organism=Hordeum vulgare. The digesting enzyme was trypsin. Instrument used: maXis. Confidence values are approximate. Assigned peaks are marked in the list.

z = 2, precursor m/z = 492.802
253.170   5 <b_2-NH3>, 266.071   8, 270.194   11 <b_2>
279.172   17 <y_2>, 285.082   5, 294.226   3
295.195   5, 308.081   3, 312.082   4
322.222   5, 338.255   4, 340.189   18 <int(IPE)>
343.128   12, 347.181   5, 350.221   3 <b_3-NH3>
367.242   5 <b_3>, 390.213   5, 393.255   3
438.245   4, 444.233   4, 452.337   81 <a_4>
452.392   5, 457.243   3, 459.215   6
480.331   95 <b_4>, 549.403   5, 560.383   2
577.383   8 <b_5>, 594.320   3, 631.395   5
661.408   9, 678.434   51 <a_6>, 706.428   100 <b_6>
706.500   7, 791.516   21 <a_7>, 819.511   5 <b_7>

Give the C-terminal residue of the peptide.
Residue: phenylalanine (F).

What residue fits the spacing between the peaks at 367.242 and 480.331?
That is a gap of 113.089, so it matches leucine or isoleucine (L/I) (residue mass 113.084).

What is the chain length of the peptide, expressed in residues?
Its length is 8 residues.

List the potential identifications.
RIPIPELF
Confidence: confident
Could also be: nothing close